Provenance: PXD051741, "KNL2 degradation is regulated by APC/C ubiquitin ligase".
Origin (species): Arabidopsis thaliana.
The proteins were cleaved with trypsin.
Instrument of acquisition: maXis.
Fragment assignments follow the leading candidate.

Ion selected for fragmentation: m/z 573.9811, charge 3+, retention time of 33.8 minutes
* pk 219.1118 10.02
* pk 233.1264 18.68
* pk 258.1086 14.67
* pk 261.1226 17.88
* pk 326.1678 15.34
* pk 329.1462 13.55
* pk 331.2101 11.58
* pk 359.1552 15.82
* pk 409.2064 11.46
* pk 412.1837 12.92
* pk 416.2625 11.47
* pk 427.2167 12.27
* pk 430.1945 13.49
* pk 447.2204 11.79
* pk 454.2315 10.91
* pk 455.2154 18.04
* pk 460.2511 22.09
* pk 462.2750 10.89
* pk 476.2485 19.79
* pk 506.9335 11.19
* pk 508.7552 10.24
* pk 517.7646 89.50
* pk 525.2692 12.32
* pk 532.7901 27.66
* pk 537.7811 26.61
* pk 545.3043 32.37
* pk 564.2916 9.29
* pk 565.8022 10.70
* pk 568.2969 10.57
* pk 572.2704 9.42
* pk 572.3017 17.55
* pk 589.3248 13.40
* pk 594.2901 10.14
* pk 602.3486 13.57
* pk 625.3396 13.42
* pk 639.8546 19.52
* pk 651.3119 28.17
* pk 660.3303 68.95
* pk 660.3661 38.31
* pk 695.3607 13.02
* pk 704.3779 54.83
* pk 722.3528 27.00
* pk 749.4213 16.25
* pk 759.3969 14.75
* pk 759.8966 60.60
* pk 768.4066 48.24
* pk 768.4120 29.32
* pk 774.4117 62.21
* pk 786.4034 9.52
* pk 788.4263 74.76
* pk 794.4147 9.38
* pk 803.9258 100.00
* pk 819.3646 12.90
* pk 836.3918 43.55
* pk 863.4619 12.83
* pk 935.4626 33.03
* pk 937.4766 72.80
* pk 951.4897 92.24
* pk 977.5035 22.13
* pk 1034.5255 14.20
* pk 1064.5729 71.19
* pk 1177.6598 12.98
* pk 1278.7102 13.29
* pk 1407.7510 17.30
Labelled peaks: 258.1086 -> int QE, 329.1462 -> int AQE, 359.1552 -> int QET, 416.2625 -> y3, 430.1945 -> int AQET, 476.2485 -> y7++, 525.2692 -> b5-H2O, 532.7901 -> y8++, 545.3043 -> y4, 639.8546 -> y10++, 660.3303 -> y5, 704.3779 -> y11++, 759.3969 -> y12-H2O++, 759.8966 -> y12-NH3++, 768.4066 -> y12++, 788.4263 -> y6, 803.9258 -> y13++, 951.4897 -> y7, 1064.5729 -> y8, 1177.6598 -> y9, 1278.7102 -> y10, 1407.7510 -> y11
ID: IAQETILYKDEQLR
Match confidence: 99%
Modifications: none
Chemical formula: C76H126N20O25
Calculated monoisotopic mass: 1718.9203 Da
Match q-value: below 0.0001
Neutral mass: 1718.921 Da
Order taken from the database: Q12-R14